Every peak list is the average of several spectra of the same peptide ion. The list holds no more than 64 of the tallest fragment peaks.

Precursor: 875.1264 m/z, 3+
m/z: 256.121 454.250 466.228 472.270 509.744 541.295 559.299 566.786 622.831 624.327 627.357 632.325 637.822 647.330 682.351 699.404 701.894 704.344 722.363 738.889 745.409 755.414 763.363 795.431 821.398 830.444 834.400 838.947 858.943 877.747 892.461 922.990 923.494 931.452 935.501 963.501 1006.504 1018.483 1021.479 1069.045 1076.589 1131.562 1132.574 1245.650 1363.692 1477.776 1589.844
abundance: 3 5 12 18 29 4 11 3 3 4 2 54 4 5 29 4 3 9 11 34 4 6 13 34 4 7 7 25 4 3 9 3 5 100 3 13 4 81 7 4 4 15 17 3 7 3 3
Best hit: STLGLSYGLAISEALISPAM[+15.9949]PSTTAR 0.70; or STLGLSYGLAISEALISP[+15.9949]AMPSTTAR 0.20
Peak labels for the first candidate: 632.325 -> y6, 922.990 -> y18(2+), 472.270 -> b5, 559.299 -> b6, 722.363 -> b7, 892.461 -> b9, 963.501 -> b10, 1076.589 -> b11, 1363.692 -> b14, 1589.844 -> b16, 541.295 -> b6-H2O, 704.344 -> b7-H2O, 935.501 -> a10, 256.121 -> int(SPA), 923.494 -> y18(2+) M+1

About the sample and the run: The sample is from Zea mays. Which fragmentation method? CID.